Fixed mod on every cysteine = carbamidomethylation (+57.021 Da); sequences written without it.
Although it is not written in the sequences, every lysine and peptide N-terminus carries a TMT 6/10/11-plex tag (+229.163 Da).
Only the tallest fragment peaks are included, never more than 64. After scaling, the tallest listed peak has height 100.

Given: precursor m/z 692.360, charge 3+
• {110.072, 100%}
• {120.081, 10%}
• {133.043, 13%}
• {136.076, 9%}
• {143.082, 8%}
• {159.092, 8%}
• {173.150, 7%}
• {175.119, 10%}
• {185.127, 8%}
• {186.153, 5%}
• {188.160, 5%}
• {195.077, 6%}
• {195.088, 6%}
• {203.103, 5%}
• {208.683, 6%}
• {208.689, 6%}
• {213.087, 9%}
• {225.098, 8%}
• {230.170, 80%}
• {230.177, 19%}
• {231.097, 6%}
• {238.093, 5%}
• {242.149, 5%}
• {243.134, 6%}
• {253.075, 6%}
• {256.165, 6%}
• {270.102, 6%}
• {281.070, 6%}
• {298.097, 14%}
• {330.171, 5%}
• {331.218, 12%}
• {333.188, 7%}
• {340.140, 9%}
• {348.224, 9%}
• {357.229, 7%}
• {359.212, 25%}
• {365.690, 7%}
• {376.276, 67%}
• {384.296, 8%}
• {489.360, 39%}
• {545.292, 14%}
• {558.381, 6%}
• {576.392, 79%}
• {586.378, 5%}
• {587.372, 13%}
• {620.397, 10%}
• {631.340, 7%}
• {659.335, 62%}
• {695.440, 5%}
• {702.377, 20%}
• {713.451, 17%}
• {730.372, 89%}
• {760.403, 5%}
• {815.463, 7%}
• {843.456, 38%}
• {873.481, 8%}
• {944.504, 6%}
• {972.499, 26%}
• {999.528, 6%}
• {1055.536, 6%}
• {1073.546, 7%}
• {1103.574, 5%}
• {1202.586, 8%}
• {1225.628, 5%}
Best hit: EWNALETECHSLK, 99%
PTMs: only the fixed ones
Calculated monoisotopic mass: 2074.0559 Da
Matched intensity: 80%
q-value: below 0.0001
Neutral mass: 2074.058 Da
Order not fixed by the main ion series: none
Fragment assignments:
• {110.072, 100%} "H immonium"
• {120.081, 10%} "unassigned"
• {133.043, 13%} "C(cam) immonium"
• {136.076, 9%} "unassigned"
• {143.082, 8%} "unassigned"
• {159.092, 8%} "W immonium"
• {173.150, 7%} "unassigned"
• {175.119, 10%} "unassigned"
• {185.127, 8%} "internal AL"
• {186.153, 5%} "unassigned"
• {188.160, 5%} "unassigned"
• {195.077, 6%} "unassigned"
• {195.088, 6%} "unassigned"
• {203.103, 5%} "internal ET-CO"
• {208.683, 6%} "unassigned"
• {208.689, 6%} "unassigned"
• {213.087, 9%} "internal ET-H2O"
• {225.098, 8%} "internal HS"
• {230.170, 80%} "tag ion"
• {230.177, 19%} "unassigned"
• {231.097, 6%} "internal ET"
• {238.093, 5%} "unassigned"
• {242.149, 5%} "unassigned"
• {243.134, 6%} "internal LE"
• {253.075, 6%} "unassigned"
• {256.165, 6%} "unassigned"
• {270.102, 6%} "internal CH-CO"
• {281.070, 6%} "unassigned"
• {298.097, 14%} "internal CH"
• {330.171, 5%} "unassigned"
• {331.218, 12%} "a1"
• {333.188, 7%} "unassigned"
• {340.140, 9%} "unassigned"
• {348.224, 9%} "y4-H2O 2+"
• {357.229, 7%} "y4 2+"
• {359.212, 25%} "b1"
• {365.690, 7%} "unassigned"
• {376.276, 67%} "y1"
• {384.296, 8%} "unassigned"
• {489.360, 39%} "y2"
• {545.292, 14%} "b2"
• {558.381, 6%} "y3-H2O"
• {576.392, 79%} "y3"
• {586.378, 5%} "unassigned"
• {587.372, 13%} "unassigned"
• {620.397, 10%} "unassigned"
• {631.340, 7%} "a3"
• {659.335, 62%} "b3"
• {695.440, 5%} "y4-H2O"
• {702.377, 20%} "a4"
• {713.451, 17%} "y4"
• {730.372, 89%} "b4"
• {760.403, 5%} "unassigned"
• {815.463, 7%} "a5"
• {843.456, 38%} "b5"
• {873.481, 8%} "y5"
• {944.504, 6%} "a6"
• {972.499, 26%} "b6"
• {999.528, 6%} "unassigned"
• {1055.536, 6%} "b7-H2O"
• {1073.546, 7%} "b7"
• {1103.574, 5%} "y7"
• {1202.586, 8%} "b8"
• {1225.628, 5%} "unassigned"

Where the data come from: Source organism: Homo sapiens. Conditions of this sample: run type: fraction series; material: cells; fraction: 3. The protein sample was treated with trypsin for digestion. Fragmentation: HCD; instrument: Q Exactive HF.